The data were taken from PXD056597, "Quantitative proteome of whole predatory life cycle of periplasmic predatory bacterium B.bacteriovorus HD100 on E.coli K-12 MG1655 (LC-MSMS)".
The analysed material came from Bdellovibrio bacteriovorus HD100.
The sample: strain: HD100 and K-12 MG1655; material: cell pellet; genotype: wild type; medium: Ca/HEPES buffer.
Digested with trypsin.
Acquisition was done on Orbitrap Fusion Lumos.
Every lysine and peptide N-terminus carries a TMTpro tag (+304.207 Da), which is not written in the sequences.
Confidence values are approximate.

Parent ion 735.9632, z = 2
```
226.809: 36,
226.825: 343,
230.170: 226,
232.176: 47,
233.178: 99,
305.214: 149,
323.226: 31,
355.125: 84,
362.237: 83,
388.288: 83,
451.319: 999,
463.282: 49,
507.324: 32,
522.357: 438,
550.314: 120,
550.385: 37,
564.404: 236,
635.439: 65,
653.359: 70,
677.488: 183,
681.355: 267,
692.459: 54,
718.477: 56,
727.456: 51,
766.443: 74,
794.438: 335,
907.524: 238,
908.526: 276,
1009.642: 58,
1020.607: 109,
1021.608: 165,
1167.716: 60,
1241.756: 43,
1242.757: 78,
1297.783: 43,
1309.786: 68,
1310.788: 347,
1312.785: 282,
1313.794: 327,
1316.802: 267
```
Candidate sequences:
- GTSMILLK - confident, 99%
Elemental formula: C54[13C]14H121N11[15N]4O17S | Precursor mass error: -1.2 ppm | Bonds covered: 7 of 7 | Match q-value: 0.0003 | Order not shown by the fragments: none
Peaks accounted for: y1 (451.319), b5 (794.438), b4 (681.355), b6 (907.524), y2 (564.404), y3 (677.488), whole tag (305.214), b3 (550.314), b7 (1020.607), b1 (362.237), a5 (766.443), a4 (653.359), p-NH3 2+ (727.456), b2 (463.282)